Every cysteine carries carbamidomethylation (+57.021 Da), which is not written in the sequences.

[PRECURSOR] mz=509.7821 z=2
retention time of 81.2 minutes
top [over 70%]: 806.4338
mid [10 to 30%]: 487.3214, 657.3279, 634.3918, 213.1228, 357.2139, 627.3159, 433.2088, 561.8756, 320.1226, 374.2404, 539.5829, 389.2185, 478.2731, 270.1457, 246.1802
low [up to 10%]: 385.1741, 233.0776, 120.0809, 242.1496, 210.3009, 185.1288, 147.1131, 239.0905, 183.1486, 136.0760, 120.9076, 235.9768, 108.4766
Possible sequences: {"[Formyl]-ALGDFLQVK": 0.85}
Chemical formula: C47H75N11O14; Calculated monoisotopic mass: 1017.5495 Da; Share of listed intensity explained: 77%; Backbone bonds with an ion: 7 of 8; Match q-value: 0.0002; Taxon: Chlamydomonas reinhardtii; Order not fixed by the main ion series: A1-L2
Identified fragments:
F immonium	120.0809
y1	147.1131
a2	185.1288
b2	213.1228
a3	242.1496
y2	246.1802
b3	270.1457
internal-GDF	320.1226
y3-NH3	357.2139
y3	374.2404
b4	385.1741
internal-FLQ	389.2185
internal-LGDF	433.2088
y4	487.3214
b6-H2O	627.3159
y5	634.3918
y7	806.4338

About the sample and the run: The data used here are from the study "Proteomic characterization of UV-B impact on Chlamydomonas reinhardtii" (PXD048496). The sample under study is from Chlamydomonas reinhardtii. The study examines how UV-B exposure changes the proteome of the green alga Chlamydomonas reinhardtii, with attention to photoprotection and light-harvesting complex proteins. Cells were exposed to UV-B or kept under a UV-B-blocking filter, both under dim white light, for 16 h, in three biological replicates each. Experimental condition: material: cells, membrane-enriched pellet; treatment: UV-B; time: 16 h; medium: High Salt Medium. The sample was digested using trypsin. The peptides were measured on Q Exactive HF.